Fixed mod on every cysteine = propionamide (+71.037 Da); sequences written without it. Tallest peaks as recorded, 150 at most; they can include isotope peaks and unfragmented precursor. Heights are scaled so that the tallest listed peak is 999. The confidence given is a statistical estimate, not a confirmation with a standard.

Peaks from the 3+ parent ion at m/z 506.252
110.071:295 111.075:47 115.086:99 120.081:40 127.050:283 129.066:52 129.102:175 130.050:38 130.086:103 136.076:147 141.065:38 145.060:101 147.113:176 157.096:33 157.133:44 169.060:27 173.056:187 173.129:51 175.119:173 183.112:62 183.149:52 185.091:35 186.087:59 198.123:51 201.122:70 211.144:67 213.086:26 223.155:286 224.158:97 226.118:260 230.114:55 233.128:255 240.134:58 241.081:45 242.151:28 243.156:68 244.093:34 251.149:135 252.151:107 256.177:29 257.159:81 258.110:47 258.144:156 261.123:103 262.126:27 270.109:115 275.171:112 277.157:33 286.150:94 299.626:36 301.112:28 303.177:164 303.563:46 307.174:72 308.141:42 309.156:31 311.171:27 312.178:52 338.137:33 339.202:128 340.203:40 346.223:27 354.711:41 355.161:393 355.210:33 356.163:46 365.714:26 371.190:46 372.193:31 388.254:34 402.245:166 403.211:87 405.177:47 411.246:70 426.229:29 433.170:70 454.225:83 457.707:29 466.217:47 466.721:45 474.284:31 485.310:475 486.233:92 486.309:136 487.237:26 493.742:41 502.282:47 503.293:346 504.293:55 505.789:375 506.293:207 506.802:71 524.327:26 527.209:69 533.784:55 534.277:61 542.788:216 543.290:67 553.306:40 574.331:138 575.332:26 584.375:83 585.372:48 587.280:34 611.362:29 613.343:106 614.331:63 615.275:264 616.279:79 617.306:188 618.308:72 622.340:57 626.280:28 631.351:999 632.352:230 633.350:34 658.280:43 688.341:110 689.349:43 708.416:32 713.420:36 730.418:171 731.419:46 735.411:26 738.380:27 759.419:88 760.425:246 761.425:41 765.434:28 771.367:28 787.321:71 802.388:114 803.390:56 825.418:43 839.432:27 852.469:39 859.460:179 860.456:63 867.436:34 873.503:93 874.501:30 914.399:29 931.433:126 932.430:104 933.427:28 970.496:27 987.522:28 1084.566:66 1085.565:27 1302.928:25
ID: GDPYPQEVGATVQR
Estimated confidence: 99%
Not ruled out: none in contention
Chemical formula: C65H101N19O23
Calculated mass: 1515.7318 Da
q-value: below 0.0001
Protein: Ferrochelatase, mitochondrial (FECH, P22600)
Protein positions: 266-279
Organism: Bos taurus
Observed mass: 1515.734 Da
Interpreted peaks: 136.076 imm. Y | 145.060 a2 | 173.056 b2 | 175.119 y1 | 230.114 internal GAT | 270.109 b3 | 286.150 y2-NH3 | 303.177 y2 | 307.174 y6-H2O++ | 355.161 internal PQE | 356.163 internal PQE isotope | 365.714 y7++ | 402.245 y3 | 405.177 a4 | 433.170 b4 | 454.225 internal PQEV | 486.233 internal PYPQ | 487.237 internal PYPQ isotope | 503.293 y4 | 504.293 y4 isotope | 533.784 y10-H2O++ | 534.277 y10-NH3++ | 542.788 y10++ | 543.290 y10++ isotope | 574.331 y5 | 575.332 y5 isotope | 613.343 y6-H2O | 615.275 internal PYPQE | 616.279 internal PYPQE isotope | 631.351 y6 | 632.352 y6 isotope | 633.350 y6 2nd isotope | 658.280 b6 | 730.418 y7 | 731.419 y7 isotope | 787.321 b7 | 859.460 y8 | 860.456 y8 isotope | 970.496 y9-NH3 | 987.522 y9 | 1084.566 y10 | 1085.565 y10 isotope
Further peaks fit a co-eluting peptide: RVM(ox)VDANEVPIQK [z=3] - 147.113 y1 | 256.177 b2 | 275.171 y2 | 388.254 y3 | 403.211 b3 | 485.310 y4 | 502.282 b4 | 584.375 y5 | 617.306 b5 | 688.341 b6 | 713.420 y6 | 802.388 b7 | 931.433 b8

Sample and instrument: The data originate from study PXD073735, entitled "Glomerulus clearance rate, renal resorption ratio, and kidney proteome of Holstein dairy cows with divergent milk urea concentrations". This sample is of Bos taurus origin. Sample details: strain: German Holstein; material: kidney cortex and medulla; medium: total mixed ration, 15% crude protein. Proteolysis: trypsin. Acquisition instrument: Q Exactive HF.